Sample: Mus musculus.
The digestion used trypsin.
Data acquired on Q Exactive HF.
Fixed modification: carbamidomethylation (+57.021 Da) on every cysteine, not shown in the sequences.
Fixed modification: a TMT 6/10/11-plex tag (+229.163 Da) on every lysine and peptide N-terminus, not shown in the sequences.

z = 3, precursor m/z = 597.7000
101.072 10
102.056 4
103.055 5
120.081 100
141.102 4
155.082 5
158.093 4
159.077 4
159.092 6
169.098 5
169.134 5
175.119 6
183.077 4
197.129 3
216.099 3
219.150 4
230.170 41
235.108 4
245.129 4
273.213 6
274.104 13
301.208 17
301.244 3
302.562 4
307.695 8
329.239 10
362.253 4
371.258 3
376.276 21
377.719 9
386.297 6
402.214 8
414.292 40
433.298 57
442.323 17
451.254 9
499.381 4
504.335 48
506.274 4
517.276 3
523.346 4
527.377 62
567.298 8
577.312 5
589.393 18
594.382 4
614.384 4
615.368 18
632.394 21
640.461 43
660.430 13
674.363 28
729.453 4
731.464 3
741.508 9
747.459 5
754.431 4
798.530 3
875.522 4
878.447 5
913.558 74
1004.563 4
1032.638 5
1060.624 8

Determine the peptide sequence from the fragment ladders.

The neutral mass is 1790.078 Da for the 3+ precursor at m/z 597.7000.

The y-ion series, read from the C-terminus, with a start of 19.018 (water plus a proton):
y1 376.276: +357.258 = K(+229.16)
y2 433.298: +57.022 = G
y3 504.335: +71.037 = A
y4 632.394: +128.059 = Q
y5 731.464: +99.070 = V
Remainder from the last y ion to MH+: 1059.62 = unidentified residues

b ions: N-terminus first, starting mass one proton (1.007):
b1 301.208: +300.201 = A with the terminal +229.16
b2 414.292: +113.084 = L/I
b3 527.377: +113.085 = L/I
b4 640.461: +113.084 = L/I
b5 741.508: +101.047 = T
b6 798.530: +57.022 = G
b7 913.558: +115.028 = D
b8 1060.624: +147.066 = F

This spectrum was matched to ALLLTGDFVQAGK, which has a computed mass of 1790.071 Da. These steps cannot tell L from I.

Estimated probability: 0.99
Fragment ions: 101.072 imm. Q, 120.081 imm. F, 159.077 TG internal, 230.170 intact tag, 273.213 a1, 274.104 TGD internal, 301.208 b1, 376.276 y1, 386.297 a2, 414.292 b2, 433.298 y2, 499.381 a3, 504.335 y3, 517.276 y8-NH3 2+, 527.377 b3, 614.384 y4-H2O, 615.368 y4-NH3, 632.394 y4, 640.461 b4, 731.464 y5, 741.508 b5, 798.530 b6, 913.558 b7, 1032.638 a8, 1060.624 b8
Likely also present: VLFASQEIPASPFR, 3+, precursor 597.67. Ions: 175.119 y1, 442.323 b2, 506.274 y4, 577.312 y5, 589.393 b3, 660.430 b4, 674.363 y6, 747.459 b5, 875.522 b6, 1004.563 b7